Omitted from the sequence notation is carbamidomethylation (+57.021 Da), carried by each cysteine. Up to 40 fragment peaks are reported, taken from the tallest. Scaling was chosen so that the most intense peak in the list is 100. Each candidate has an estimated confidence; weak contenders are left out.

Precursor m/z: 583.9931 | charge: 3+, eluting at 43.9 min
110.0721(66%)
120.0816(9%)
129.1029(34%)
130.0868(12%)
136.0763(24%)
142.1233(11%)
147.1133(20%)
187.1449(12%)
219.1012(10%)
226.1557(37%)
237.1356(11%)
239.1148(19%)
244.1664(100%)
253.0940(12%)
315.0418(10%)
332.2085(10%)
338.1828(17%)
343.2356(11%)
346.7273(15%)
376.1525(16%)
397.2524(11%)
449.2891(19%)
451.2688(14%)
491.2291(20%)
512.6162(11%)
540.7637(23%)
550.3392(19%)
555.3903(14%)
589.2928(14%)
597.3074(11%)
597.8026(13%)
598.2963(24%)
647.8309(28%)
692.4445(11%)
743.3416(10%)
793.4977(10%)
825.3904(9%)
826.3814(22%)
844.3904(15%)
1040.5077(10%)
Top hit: LTHN(deam)EFTITHVIVPK
How sure: 99%
PTMs: deamidation on N4
Formula: C81H128N20O23
Precursor mass error: +6.5 ppm
Share of listed intensity explained: 77%
Cleavages seen: 10 of 14
From protein: AMSH-like protease (STAMBPL1, Q96FJ0)
Position in protein: 301-315
Observed mass: 1748.957 Da
Peaks accounted for: 147.1133: y1 | 244.1664: y2 | 343.2356: y3 | 555.3903: y5 | 692.4445: y6 | 346.7273: y6^2 | 793.4977: y7 | 397.2524: y7^2 | 512.6162: y13^3 | 743.3416: b6 | 844.3904: b7 | 598.2963: b10^2 | 647.8309: b11^2 | 129.1029: y1-18 | 130.0868: y1-17 | 226.1557: y2-18 | 826.3814: b7-18 | 1040.5077: b9-18 | 589.2928: b10-18^2 | 187.1449: a2 | 237.1356: HV internal | 239.1148: TH internal | 253.0940: HN(deam) internal | 338.1828: THV internal | 449.2891: HVIV internal | 451.2688: ITHV internal | 110.0721: imm. H | 120.0816: imm. F

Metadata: Sample from Homo sapiens. Protein cleavage by trypsin. Fragmentation was carried out by HCD.